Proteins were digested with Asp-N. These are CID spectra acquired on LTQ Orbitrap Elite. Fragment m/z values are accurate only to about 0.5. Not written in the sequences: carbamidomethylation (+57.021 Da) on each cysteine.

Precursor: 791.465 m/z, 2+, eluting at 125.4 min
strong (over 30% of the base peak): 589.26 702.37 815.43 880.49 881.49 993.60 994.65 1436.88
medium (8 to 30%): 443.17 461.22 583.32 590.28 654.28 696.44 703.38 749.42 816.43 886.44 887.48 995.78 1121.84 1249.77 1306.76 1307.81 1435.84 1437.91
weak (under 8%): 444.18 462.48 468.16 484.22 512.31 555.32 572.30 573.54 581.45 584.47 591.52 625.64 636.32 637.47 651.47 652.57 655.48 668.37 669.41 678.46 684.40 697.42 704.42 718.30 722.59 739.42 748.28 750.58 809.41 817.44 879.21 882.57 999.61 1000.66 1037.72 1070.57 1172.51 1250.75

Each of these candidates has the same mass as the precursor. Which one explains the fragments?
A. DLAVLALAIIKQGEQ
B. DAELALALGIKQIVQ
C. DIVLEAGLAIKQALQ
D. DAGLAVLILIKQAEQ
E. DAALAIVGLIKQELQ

Option A. b and y ion matches: 20 for A, 3 for B, 5 for C, 4 for D and 4 for E.

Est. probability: 99%
Fragment assignments: {"589.26": "y5", "993.60": "b10", "880.49": "b9", "702.37": "y6", "994.65": "b10 isotope", "815.43": "y7", "881.49": "b9 isotope", "886.44": "y8", "590.28": "y5 isotope", "703.38": "y6 isotope", "696.44": "b7", "1435.84": "b14", "816.43": "y7 isotope", "583.32": "b6", "887.48": "y8 isotope", "461.22": "y4", "1249.77": "b12", "443.17": "y4-H2O", "749.42": "b8-H2O", "1121.84": "b11", "1306.76": "b13", "999.61": "y9", "572.30": "y5-NH3", "584.47": "b6 isotope", "1070.57": "y10", "697.42": "b7 isotope", "678.46": "b7-H2O", "484.22": "a5", "1250.75": "b12 isotope", "750.58": "b8-H2O isotope", "739.42": "a8", "1000.66": "y9 isotope", "684.40": "y6-H2O", "555.32": "a6", "512.31": "b5"}